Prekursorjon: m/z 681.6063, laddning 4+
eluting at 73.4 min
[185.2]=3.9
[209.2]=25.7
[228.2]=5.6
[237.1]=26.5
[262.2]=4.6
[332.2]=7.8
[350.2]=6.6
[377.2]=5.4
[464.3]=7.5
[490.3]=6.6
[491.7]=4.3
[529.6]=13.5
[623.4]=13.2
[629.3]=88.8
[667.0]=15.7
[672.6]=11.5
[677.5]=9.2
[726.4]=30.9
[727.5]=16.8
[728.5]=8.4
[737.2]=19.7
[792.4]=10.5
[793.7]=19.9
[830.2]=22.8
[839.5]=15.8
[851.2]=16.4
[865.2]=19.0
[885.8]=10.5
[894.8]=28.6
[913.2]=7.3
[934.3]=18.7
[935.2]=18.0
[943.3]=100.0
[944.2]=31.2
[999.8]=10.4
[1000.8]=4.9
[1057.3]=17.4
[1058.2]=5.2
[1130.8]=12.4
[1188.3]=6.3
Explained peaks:
  209.2 a2
  237.1 b2
  332.2 b3-H2O
  350.2 b3
  464.3 b4
  491.7 y12^3
  529.6 y13^3
  629.3 y16^3
  667.0 y17^3
  672.6 y11^2
  677.5 precursor-H2O^4
  726.4 b6
  727.5 b6 M+1
  737.2 y12^2
  793.7 y13^2
  830.2 y21^3
  839.5 b7
  851.2 y14^2
  894.8 y15^2
  943.3 y16^2
  999.8 y17^2
  1057.3 y18^2
  1130.8 y19^2
Call: HVINFDLPSDIEEYVHRIGRTGR
Confidence: firm
Runners-up: -
Chemical formula: C120H187N37O36
Monoisotopic mass: 2722.3939 Da
Explained intensity: 75%
Bond coverage: 11 of 22
Neutral mass: 2722.396 Da

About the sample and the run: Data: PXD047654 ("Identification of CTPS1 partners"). Sample organism: Homo sapiens. The study asks which proteins associate with the CTP synthetase CTPS1. GFP-tagged CTPS1 or GFP alone was stably expressed in CTPS1-knockout HEK293T cells and pulled down with anti-GFP beads for interactor identification by LC-MS/MS, with four independent samples per bait. Sample conditions: strain: HEK293T; material: cells; extract: GFP-Trap immunoprecipitate, on-bead tryptic digest. The digest was prepared with trypsin. The instrument was Orbitrap Fusion, and the fragmentation method was HCD. Expect fragment mass errors of up to 0.5 m/z.